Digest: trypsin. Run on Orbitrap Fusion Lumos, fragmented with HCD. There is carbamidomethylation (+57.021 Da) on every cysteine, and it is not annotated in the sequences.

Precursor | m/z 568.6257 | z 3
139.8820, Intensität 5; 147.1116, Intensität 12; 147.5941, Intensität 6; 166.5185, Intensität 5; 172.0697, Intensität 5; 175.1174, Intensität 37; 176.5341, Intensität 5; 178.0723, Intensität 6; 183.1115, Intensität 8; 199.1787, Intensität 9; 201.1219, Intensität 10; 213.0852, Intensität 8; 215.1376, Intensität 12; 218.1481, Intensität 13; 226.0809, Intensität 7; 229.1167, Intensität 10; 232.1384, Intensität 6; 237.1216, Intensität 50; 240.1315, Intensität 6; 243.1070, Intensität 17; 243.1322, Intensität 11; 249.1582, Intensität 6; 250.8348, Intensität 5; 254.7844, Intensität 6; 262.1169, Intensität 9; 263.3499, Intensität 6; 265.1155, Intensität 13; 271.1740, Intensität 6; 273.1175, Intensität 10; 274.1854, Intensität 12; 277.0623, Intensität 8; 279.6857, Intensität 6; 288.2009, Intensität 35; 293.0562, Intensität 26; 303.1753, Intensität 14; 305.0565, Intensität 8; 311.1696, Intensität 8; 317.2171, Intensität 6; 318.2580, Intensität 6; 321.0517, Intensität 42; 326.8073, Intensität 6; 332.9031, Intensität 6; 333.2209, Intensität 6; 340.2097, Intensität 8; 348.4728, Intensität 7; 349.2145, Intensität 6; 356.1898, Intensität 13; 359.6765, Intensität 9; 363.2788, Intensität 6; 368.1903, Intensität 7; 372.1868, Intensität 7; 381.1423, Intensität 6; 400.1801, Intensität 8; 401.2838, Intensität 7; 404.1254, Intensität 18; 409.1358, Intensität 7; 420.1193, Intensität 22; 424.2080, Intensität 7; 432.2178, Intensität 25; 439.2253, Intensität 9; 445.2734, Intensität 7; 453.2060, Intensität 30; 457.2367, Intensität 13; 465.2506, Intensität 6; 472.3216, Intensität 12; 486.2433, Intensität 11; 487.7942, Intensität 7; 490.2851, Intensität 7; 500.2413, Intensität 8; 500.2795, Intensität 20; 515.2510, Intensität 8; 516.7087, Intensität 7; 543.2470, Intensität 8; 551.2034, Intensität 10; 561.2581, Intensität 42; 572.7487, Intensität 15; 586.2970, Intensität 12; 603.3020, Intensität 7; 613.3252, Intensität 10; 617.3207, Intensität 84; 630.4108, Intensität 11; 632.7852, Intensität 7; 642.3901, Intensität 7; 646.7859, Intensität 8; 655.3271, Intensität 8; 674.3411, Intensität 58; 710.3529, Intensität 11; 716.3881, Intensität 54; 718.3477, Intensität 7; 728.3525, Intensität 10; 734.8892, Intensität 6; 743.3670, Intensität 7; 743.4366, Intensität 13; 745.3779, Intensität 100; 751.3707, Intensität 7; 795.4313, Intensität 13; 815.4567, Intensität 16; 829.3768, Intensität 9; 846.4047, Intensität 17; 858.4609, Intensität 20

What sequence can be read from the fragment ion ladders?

Neutral mass 1702.855 Da (precursor m/z 568.6257, 3+).

y series read C-terminus first; origin at water plus a proton (19.018):
y1 175.1174: +156.0996 = R
y2 232.1384: +57.0210 = G
y3 303.1753: +71.0369 = A
y4 432.2178: +129.0425 = E
y5 561.2581: +129.0403 = E
y6 674.3411: +113.0830 = L/I
y7 745.3779: +71.0368 = A
y8 858.4609: +113.0830 = L/I
From the last y ion to the whole peptide (MH+): 845.40 = an unassigned stretch

b fragments, read from the N-terminus, starting with one proton (1.007):
b2 243.1070: +242.0997 = a gap, perhaps N + Q
b3 356.1898: +113.0828 = L/I
b4 457.2367: +101.0469 = T
b6 718.3477: +261.1110 = a gap, perhaps F + N
b7 846.4047: +128.0570 = Q

What the steps support is {242.0997}LT{261.1110}QLALEEAGR; they leave the rest open. Each L may be isoleucine.

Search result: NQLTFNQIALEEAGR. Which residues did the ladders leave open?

NQ weighs 242.102, for the gap of 242.0997.
FN weighs 261.111, for the gap of 261.1110.
The whole peptide comes to 1702.864 Da, against 1702.855 measured.

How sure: very strong
Peak assignments:
| m/z | ion |
|---|---|
| 745.3779 | y7 |
| 674.3411 | y6 |
| 561.2581 | y5 |
| 175.1174 | y1 |
| 432.2178 | y4 |
| 858.4609 | y8 |
| 243.1070 | b2 |
| 846.4047 | b7 |
| 303.1753 | y3 |
| 356.1898 | b3 |
| 457.2367 | b4 |
| 586.2970 | b5-18 |
| 728.3525 | y7-17 |
| 439.2253 | b4-18 |
| 829.3768 | b7-17 |
| 543.2470 | y5-18 |
| 718.3477 | b6 |
| 226.0809 | b2-17 |
| 232.1384 | y2 |